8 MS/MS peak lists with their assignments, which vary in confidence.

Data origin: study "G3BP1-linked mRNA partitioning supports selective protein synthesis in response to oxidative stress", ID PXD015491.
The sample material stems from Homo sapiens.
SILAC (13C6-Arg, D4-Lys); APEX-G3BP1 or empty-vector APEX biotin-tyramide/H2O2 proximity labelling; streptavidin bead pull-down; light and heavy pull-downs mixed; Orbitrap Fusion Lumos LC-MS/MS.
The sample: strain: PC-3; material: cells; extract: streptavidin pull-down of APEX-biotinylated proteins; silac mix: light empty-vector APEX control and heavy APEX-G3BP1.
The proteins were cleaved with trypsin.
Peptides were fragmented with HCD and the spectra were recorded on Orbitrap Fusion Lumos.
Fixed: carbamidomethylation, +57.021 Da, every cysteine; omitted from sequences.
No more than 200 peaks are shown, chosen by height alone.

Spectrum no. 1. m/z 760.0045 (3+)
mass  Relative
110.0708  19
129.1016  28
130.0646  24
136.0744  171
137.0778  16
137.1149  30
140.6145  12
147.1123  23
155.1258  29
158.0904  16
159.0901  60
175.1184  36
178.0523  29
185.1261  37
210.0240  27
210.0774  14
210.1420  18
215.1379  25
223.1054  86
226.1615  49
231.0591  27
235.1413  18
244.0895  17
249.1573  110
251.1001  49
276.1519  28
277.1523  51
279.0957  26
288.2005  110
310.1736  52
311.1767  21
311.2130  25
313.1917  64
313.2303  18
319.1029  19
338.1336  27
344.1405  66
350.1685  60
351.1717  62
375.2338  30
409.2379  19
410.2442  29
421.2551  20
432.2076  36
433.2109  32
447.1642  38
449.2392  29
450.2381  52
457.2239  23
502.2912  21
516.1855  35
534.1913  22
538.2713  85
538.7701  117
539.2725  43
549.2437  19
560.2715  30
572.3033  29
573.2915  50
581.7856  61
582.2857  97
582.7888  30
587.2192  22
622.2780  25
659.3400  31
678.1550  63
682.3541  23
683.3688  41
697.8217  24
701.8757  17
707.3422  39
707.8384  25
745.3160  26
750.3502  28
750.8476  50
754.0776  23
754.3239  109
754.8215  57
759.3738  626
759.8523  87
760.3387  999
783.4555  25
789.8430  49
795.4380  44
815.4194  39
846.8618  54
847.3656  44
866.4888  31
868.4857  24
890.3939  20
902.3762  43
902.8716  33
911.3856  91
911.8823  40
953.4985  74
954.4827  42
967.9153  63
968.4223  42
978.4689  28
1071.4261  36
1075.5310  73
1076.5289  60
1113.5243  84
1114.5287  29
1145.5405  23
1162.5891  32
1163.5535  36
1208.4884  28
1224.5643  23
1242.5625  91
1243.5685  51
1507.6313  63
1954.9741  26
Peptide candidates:
1. DDIIENAPTTHTEEYSGEEK (99%)
Cleavages seen: 11 of 19
Protein match: Protein arginine N-methyltransferase 5 (PRMT5, O14744)
Location: 165-184
Observed mass: 2276.992 Da
Residues the ladder does not order: P8-T10, T12-Y15, S16-E18
Peak assignments:
110.0708	imm H
129.1016	y(1)-H2O
130.0646	y(2)-NH3 2+
136.0744	imm Y
137.0778	imm Y M+1
147.1123	y(1)
231.0591	b(2)
276.1519	y(2)
344.1405	b(3)
457.2239	b(4)
549.2437	y(5)
745.3160	y(13)-H2O 2+
754.3239	y(13) 2+
754.8215	y(13) 2+ M+1
789.8430	y(14) 2+
846.8618	y(15) 2+
847.3656	y(15) 2+ M+1
902.3762	y(16)-H2O 2+
902.8716	y(16)-H2O 2+ M+1
911.3856	y(16) 2+
911.8823	y(16) 2+ M+1
967.9153	y(17) 2+
968.4223	y(17) 2+ M+1
1071.4261	y(9)
1208.4884	y(10)
1507.6313	y(13)

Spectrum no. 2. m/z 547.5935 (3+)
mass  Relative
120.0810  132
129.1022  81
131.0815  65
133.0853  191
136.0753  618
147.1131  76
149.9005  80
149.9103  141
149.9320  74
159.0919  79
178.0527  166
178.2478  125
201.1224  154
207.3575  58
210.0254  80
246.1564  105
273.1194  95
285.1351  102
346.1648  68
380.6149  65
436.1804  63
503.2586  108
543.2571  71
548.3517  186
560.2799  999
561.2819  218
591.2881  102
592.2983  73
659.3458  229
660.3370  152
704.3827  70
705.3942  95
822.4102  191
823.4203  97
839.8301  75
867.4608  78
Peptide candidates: unassigned
Observed mass: 1639.759 Da

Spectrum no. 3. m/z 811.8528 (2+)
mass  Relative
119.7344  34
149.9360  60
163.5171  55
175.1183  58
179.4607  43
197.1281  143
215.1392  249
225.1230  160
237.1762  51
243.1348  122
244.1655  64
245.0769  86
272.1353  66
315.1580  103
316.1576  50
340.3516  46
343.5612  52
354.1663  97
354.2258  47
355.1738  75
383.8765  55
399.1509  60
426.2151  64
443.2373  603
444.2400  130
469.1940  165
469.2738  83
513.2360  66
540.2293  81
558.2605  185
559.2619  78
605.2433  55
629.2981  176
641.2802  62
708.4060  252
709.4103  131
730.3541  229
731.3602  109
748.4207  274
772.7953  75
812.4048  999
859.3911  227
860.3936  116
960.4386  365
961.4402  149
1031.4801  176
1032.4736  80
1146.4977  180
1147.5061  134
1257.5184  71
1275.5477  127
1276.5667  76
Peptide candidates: no peptide assigned
Observed mass: 1621.691 Da

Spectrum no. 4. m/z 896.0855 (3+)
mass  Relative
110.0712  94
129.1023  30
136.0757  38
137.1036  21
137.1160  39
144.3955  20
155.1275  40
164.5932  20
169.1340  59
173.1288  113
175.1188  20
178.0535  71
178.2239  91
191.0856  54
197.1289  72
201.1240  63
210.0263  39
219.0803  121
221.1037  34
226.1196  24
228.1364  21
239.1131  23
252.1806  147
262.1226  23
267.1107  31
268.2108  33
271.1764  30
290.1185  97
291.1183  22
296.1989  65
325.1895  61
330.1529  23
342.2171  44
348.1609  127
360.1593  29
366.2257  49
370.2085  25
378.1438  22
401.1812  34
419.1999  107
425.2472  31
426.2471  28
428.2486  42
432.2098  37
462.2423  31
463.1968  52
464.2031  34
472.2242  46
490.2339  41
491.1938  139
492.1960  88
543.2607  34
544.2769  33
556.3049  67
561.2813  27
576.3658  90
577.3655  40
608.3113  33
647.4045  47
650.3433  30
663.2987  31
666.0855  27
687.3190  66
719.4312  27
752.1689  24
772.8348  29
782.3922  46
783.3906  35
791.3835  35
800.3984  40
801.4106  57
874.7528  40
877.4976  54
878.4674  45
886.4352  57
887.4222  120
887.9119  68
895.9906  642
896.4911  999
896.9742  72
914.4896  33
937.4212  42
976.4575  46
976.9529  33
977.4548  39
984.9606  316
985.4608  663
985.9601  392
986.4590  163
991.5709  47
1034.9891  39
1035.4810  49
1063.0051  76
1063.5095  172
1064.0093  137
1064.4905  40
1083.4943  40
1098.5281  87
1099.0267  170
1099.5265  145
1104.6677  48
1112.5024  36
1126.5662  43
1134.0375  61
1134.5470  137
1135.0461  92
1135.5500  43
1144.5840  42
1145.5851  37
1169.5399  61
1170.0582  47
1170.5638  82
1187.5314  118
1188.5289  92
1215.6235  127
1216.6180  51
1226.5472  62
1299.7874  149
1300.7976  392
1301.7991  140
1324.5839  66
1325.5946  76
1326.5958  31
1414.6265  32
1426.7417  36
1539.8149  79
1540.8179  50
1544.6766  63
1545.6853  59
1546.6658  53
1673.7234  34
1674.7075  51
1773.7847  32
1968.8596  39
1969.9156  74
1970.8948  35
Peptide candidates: no reliable match
Observed mass: 2685.235 Da

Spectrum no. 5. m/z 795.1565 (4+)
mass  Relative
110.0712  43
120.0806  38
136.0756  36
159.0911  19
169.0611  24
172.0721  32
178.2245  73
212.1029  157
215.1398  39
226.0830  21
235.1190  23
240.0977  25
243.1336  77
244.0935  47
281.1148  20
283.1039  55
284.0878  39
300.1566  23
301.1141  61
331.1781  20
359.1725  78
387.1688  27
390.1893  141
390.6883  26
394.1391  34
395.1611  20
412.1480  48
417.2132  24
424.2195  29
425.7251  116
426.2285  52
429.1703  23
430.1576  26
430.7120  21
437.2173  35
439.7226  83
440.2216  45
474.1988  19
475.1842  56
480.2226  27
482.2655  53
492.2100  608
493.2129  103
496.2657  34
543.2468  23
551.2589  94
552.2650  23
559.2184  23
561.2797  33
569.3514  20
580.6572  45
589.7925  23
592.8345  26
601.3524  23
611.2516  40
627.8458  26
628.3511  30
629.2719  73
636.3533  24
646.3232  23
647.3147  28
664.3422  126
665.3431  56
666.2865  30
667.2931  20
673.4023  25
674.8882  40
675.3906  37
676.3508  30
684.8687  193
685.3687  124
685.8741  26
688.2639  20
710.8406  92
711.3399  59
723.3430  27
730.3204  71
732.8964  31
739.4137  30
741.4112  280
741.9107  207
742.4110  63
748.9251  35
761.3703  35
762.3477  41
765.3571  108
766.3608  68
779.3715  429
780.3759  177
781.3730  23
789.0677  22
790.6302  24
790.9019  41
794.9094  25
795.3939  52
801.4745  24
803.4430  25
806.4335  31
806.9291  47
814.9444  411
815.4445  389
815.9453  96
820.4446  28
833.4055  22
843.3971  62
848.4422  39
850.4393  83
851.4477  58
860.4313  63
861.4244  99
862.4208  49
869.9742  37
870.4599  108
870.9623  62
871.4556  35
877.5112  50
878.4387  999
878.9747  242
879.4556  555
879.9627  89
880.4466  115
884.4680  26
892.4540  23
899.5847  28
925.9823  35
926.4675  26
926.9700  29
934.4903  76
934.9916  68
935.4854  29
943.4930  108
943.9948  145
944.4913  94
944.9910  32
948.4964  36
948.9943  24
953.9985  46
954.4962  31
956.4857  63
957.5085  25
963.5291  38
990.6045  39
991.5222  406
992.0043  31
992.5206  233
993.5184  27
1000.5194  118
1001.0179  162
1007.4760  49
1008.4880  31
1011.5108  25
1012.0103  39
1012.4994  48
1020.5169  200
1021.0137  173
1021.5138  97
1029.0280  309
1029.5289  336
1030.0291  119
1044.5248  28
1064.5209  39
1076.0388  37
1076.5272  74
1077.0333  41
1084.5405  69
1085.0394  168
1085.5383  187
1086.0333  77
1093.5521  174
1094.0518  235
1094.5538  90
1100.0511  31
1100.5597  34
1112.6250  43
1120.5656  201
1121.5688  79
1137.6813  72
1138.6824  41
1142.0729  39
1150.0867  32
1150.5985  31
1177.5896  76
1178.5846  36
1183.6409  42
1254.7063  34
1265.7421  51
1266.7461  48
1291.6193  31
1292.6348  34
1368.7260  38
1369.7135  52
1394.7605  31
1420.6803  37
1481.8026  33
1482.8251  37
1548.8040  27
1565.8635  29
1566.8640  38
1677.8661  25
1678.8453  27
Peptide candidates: none found
Observed mass: 3176.597 Da

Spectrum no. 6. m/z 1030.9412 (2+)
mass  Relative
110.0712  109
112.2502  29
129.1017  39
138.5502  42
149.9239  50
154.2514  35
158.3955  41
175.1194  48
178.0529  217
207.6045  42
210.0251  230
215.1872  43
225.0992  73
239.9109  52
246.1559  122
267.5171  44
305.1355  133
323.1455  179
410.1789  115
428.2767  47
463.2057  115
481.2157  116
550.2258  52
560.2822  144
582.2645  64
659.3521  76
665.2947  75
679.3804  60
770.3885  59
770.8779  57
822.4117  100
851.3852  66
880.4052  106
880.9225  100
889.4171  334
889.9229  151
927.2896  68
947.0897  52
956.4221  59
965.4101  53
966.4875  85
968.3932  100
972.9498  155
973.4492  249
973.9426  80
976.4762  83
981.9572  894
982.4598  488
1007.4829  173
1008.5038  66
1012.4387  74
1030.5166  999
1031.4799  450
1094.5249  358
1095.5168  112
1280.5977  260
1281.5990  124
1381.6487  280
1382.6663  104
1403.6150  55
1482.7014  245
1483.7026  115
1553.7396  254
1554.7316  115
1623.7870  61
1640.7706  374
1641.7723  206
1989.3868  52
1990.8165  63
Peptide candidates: none found
Observed mass: 2059.868 Da

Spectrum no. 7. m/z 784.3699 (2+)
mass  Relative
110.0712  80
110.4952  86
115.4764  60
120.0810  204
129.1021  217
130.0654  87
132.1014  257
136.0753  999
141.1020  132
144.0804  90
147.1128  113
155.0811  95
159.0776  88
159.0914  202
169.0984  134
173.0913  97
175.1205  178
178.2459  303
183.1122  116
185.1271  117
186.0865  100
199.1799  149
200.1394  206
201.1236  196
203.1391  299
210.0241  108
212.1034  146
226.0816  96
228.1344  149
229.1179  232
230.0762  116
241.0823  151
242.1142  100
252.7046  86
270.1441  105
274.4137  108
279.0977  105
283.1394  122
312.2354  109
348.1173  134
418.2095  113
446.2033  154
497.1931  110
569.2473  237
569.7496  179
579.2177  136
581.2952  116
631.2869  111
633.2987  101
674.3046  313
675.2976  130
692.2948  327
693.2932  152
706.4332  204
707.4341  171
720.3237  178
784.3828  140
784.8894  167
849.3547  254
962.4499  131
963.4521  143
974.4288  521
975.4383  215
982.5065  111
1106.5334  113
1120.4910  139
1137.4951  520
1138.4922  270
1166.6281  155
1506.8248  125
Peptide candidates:
1. TGDTGM[Oxidation]LPANYVEAI (85%)
Cleavages seen: 7 of 14
Protein match: LIM and SH3 domain protein 1 (LASP1, Q14847)
Location: 247-261
Observed mass: 1566.725 Da
Residues the ladder does not order: T1-G2, D3-M6, P8-N10, V12-E13
Peak assignments:
132.1014	y(1)
136.0753	imm Y
159.0776	b(2)
203.1391	y(2)
283.1394	PAN internal
446.2033	PANY internal
579.2177	b(6)
692.2948	b(7)
693.2932	b(7) M+1
974.4288	b(10)
975.4383	b(10) M+1
1137.4951	b(11)
1138.4922	b(11) M+1

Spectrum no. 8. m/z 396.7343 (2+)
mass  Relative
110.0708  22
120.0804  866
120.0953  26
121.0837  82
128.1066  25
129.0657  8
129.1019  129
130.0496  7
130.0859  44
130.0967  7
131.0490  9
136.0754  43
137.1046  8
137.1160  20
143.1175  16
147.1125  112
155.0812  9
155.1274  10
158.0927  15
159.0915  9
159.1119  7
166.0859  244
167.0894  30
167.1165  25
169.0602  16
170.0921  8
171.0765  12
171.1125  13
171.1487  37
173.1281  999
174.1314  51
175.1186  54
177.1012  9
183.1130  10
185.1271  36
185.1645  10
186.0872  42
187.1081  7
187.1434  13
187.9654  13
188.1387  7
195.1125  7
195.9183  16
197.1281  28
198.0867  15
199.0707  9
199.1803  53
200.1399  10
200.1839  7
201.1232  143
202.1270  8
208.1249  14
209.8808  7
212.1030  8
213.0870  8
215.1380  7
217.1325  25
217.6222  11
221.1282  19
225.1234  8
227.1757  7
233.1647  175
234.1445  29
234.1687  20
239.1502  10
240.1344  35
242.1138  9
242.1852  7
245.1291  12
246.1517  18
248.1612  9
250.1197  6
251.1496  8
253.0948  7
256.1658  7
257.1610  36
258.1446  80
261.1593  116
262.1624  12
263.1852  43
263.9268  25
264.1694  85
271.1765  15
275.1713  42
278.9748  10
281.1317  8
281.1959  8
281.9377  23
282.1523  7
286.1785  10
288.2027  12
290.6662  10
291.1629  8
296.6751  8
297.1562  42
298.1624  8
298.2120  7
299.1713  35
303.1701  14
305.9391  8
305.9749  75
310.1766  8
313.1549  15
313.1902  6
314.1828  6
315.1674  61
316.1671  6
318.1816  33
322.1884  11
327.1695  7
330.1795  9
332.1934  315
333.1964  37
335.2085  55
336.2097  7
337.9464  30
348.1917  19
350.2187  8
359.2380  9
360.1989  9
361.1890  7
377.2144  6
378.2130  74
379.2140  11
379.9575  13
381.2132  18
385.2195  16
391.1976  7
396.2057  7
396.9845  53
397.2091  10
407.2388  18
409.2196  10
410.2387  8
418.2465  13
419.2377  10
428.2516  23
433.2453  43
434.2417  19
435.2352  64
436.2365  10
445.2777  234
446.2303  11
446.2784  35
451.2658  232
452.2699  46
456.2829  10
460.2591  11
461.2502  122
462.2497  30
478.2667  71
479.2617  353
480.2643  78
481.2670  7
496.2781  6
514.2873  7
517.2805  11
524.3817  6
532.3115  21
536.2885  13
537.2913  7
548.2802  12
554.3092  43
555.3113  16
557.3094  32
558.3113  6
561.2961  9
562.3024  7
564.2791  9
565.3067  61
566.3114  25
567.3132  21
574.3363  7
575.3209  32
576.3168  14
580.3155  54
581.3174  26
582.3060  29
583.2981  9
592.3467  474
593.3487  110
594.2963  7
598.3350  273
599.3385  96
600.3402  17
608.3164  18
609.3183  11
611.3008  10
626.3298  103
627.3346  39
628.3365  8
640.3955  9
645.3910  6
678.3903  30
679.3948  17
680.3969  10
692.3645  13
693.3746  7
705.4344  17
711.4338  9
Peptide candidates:
1. SLFLGQK (90%)
Cleavages seen: 6 of 6
Protein match: Core histone macro-H2A.1 (MACROH2A1, O75367)
Location: 190-196
Observed mass: 791.454 Da
Residues the ladder does not order: none
Peak assignments:
120.0804	imm F
121.0837	imm F M+1
129.1019	y(1)-H2O
130.0859	y(1)-NH3
143.1175	LG-CO internal
147.1125	y(1)
158.0927	GQ-CO internal
171.1125	LG internal
173.1281	a(2)
174.1314	a(2) M+1
183.1130	b(2)-H2O
186.0872	GQ internal
201.1232	b(2)
202.1270	b(2) M+1
233.1647	LF-CO internal
234.1687	LF-CO internal M+1
257.1610	y(2)-H2O
258.1446	y(2)-NH3
261.1593	LF internal
262.1624	LF internal M+1
275.1713	y(2)
296.6751	y(5) 2+
299.1713	LGQ internal
314.1828	y(3)-H2O
315.1674	y(3)-NH3
318.1816	FLG internal
330.1795	b(3)-H2O
332.1934	y(3)
333.1964	y(3) M+1
348.1917	b(3)
428.2516	y(4)-NH3
445.2777	y(4)
446.2784	y(4) M+1
575.3209	y(5)-NH3
592.3467	y(5)
593.3487	y(5) M+1
705.4344	y(6)